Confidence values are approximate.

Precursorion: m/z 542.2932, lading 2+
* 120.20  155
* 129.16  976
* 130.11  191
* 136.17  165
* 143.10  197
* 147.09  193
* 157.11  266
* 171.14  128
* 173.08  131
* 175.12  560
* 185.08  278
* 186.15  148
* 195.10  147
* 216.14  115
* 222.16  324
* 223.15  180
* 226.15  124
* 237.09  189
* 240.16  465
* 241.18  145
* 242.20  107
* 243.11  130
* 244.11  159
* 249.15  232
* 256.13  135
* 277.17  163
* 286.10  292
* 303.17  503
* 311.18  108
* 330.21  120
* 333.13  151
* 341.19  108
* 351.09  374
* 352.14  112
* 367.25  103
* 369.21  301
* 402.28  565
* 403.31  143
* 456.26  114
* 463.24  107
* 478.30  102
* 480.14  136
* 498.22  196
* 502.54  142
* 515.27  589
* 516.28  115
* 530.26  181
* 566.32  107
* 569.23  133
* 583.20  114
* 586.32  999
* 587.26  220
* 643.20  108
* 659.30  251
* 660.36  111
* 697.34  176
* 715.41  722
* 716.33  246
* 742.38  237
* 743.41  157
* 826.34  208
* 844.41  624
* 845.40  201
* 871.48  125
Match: [Ammonia-loss]-QKEEALVQR (very high)
Modified residues: ammonia loss on the N-terminus; Formula: C46H78N14O16; Mass error: -0.2 ppm; Backbone bonds with an ion: 7 of 8; Protein: Hsp90 co-chaperone Cdc37-like 1 (Cdc37l1, Q5XIC3); Species: Rattus norvegicus
Assigned peaks: 157.11 = y1-H2O; 175.12 = y1; 222.16 = b2-H2O; 240.16 = b2; 303.17 = y2; 341.19 = a3; 351.09 = b3-H2O; 369.21 = b3; 402.28 = y3; 403.31 = y3 13C; 480.14 = b4-H2O; 498.22 = b4; 515.27 = y4; 516.28 = y4 13C; 569.23 = b5; 586.32 = y5; 587.26 = y5 13C; 715.41 = y6; 716.33 = y6 13C; 844.41 = y7; 845.40 = y7 13C

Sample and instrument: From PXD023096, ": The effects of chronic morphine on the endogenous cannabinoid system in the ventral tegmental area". The origin of the sample is Rattus norvegicus. The sample: strain: Sprague Dawley; material: ventral tegmental area tissue; extract: RIPA lysate, SDS-PAGE in-gel trypsin digest. Instrument for these spectra: Orbitrap Fusion Lumos. Fragment m/z values are accurate only to about 0.5.